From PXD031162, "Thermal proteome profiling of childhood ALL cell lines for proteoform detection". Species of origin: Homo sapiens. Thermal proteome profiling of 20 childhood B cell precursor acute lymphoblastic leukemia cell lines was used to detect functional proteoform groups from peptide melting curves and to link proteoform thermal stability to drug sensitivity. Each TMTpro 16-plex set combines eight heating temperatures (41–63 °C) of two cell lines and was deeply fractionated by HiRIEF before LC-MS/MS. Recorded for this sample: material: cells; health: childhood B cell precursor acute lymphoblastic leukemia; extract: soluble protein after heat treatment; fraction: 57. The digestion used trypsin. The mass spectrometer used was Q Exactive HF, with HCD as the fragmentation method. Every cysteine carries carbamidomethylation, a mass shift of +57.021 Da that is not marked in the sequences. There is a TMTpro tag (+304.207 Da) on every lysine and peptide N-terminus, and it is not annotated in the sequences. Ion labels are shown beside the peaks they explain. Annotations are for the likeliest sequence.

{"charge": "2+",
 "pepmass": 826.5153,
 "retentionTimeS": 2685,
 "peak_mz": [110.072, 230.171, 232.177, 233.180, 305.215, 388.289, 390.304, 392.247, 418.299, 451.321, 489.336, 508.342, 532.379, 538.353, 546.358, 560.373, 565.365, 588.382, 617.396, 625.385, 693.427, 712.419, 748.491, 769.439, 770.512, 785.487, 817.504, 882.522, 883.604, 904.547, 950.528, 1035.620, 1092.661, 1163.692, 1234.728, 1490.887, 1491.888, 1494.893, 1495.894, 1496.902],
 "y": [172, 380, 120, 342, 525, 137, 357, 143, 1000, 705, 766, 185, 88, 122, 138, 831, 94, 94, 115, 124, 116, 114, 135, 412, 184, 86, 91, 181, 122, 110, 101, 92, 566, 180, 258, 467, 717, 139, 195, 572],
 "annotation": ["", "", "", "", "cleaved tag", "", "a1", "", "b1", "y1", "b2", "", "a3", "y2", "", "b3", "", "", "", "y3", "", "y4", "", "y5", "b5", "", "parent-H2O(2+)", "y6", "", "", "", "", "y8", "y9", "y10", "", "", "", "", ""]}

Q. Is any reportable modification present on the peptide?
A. No modifications to list.

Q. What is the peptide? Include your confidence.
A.
#1 LAAPLLGSSSK, high, 99%

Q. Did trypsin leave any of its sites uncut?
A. Count: 0.

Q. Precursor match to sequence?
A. Theory gives m/z 826.5156; the error is then -0.3 ppm.